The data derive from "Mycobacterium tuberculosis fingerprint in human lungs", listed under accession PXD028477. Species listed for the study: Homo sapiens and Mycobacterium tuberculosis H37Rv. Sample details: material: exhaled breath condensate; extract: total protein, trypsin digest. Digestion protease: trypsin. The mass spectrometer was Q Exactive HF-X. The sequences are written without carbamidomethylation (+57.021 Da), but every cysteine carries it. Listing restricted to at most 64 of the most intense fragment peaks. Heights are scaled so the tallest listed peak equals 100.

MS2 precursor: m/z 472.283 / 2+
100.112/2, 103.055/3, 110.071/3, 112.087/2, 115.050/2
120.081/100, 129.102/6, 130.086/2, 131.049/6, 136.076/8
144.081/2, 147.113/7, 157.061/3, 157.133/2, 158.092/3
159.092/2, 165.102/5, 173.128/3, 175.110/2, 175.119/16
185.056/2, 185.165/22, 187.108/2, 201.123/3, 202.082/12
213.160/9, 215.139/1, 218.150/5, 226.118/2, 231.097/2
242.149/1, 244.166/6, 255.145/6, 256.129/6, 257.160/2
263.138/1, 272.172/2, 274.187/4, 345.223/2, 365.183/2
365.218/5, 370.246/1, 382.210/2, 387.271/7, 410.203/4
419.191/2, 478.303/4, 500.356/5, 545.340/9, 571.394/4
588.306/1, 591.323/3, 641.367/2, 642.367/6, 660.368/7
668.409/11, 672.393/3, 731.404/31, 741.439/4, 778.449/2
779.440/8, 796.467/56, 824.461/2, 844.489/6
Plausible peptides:
- VLADSIGLR	very high
Chemical formula: C41H74N12O13; Intensity explained: 23%; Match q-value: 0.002; Species: Mycobacterium tuberculosis; Precursor neutral mass: 942.551 Da
Annotation:
100.112/2 ?, 103.055/3 ?, 110.071/3 ?, 112.087/2 immonium R-17, 115.050/2 ?
120.081/100 ?, 129.102/6 ?, 130.086/2 ?, 131.049/6 ?, 136.076/8 ?
144.081/2 ?, 147.113/7 ?, 157.061/3 ?, 157.133/2 ?, 158.092/3 y1-17
159.092/2 ?, 165.102/5 ?, 173.128/3 ?, 175.110/2 ?, 175.119/16 y1
185.056/2 ?, 185.165/22 a2, 187.108/2 ?, 201.123/3 ?, 202.082/12 ?
213.160/9 b2, 215.139/1 ?, 218.150/5 ?, 226.118/2 ?, 231.097/2 ?
242.149/1 ?, 244.166/6 ?, 255.145/6 ?, 256.129/6 ?, 257.160/2 ?
263.138/1 ?, 272.172/2 ?, 274.187/4 ?, 345.223/2 y3, 365.183/2 ?
365.218/5 ?, 370.246/1 ?, 382.210/2 ?, 387.271/7 ?, 410.203/4 ?
419.191/2 ?, 478.303/4 ?, 500.356/5 ?, 545.340/9 y5, 571.394/4 ?
588.306/1 ?, 591.323/3 ?, 641.367/2 ?, 642.367/6 ?, 660.368/7 y6
668.409/11 ?, 672.393/3 ?, 731.404/31 y7, 741.439/4 ?, 778.449/2 ?
779.440/8 ?, 796.467/56 ?, 824.461/2 ?, 844.489/6 y8